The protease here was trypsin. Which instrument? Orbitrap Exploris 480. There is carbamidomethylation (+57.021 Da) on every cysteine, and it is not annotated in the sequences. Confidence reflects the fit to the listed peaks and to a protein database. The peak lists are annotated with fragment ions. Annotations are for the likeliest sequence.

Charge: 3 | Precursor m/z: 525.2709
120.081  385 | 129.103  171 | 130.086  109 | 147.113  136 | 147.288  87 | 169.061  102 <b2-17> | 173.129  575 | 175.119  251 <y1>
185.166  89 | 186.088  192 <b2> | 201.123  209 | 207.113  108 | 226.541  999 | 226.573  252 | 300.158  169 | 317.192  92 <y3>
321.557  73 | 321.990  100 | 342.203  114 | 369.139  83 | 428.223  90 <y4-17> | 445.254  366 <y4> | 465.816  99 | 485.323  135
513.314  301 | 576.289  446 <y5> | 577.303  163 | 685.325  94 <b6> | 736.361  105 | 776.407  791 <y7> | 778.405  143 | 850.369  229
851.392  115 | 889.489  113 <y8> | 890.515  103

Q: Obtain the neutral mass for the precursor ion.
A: The calculation (m/z − 1.00728) × 3 returns 1572.791 Da.

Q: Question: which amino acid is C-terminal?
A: R = arginine.

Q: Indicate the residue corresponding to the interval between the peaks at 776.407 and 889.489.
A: A difference of 113.082 is observed; it matches leucine or isoleucine (L/I), residue mass 113.084.

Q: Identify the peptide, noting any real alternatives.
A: GQEEQLISLMQAAR (prob. 99%)

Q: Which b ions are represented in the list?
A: b2 and b6.

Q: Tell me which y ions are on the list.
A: y1, y3, y4, y5, y7 and y8.